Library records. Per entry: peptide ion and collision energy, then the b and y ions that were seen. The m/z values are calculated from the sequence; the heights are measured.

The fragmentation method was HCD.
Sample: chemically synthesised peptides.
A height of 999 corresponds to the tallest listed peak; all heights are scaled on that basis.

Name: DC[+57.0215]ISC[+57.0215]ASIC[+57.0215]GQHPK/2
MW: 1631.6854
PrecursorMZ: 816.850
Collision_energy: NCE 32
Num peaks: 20
147.113 40 y1
244.166 310 y2
276.065 999 b2
381.224 140 y3
389.149 200 b3
476.181 110 b4
566.305 160 y5
579.263 30 y10(2+)
622.779 100 y11(2+)
679.321 40 y12(2+)
707.249 30 b6
726.335 380 y6
759.337 20 y13(2+)
839.419 160 y7
926.451 430 y8
997.488 350 y9
1157.519 320 y10
1244.551 729 y11
1357.635 100 y12
1389.534 40 b12

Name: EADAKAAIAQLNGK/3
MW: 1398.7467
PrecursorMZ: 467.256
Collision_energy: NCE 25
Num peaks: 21
147.113 24 y1
201.087 36 b2
204.134 71 y2
216.134 24 y4(2+)
280.164 59 y5(2+)
315.682 143 y6(2+)
318.177 190 y3
372.224 59 y7(2+)
431.261 535 y4
507.309 59 y10(2+)
542.827 71 y11(2+)
559.320 535 y5
600.341 309 y12(2+)
630.357 999 y6
635.859 95 y13(2+)
657.320 107 b7
743.441 107 y7
770.404 36 b8
814.478 48 y8
841.441 12 b9
885.515 59 y9

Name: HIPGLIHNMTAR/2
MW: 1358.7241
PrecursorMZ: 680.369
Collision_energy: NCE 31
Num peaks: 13
175.119 20 y1
251.150 410 b2
478.261 10 y8(2+)
506.771 20 y9(2+)
518.309 20 b5
555.298 270 y10(2+)
592.287 20 y5
611.840 30 y11(2+)
729.346 60 y6
842.430 30 y7
1012.536 20 y9
1109.588 999 y10
1222.672 10 y11

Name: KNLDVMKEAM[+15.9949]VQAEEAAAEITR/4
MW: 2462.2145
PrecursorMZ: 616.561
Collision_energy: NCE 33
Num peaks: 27
175.119 935 y1
276.167 218 y2
330.687 38 y6(2+)
356.229 64 b3
389.251 487 y3
392.863 51 b10(3+)
471.256 154 b4
492.251 90 b13(3+)
515.273 166 b9(2+)
518.293 730 y4
570.325 179 b5
588.791 243 b10(2+)
589.330 999 y5
638.325 166 b11(2+)
644.331 51 y12(2+)
660.367 730 y6
701.365 128 b6
702.355 269 b12(2+)
731.405 397 y7
737.873 102 b13(2+)
753.367 192 y14(2+)
802.395 282 b14(2+)
829.460 51 b7
860.447 320 y8
866.916 154 b15(2+)
989.490 90 y9
1060.527 64 y10

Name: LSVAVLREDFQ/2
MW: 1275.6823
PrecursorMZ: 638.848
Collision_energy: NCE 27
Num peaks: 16
147.076 999 y1
201.123 310 b2
294.145 170 y2
300.192 100 b3
371.229 170 b4
453.738 40 y7(2+)
470.297 80 b5
538.790 100 y9(2+)
694.315 170 y5
807.400 500 y6
906.468 330 y7
977.505 410 y8
983.552 140 b9
1076.573 180 y9
1130.620 260 b10
1163.605 80 y10

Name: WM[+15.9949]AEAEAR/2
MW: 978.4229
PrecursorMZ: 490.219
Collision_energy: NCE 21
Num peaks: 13
175.119 30 y1
246.156 190 y2
334.122 480 b2
375.199 60 y3
397.179 40 y7(2+)
405.159 70 b3
446.236 150 y4
534.202 40 b4
575.278 180 y5
605.239 10 b5
646.315 999 y6
734.281 40 b6
793.351 210 y7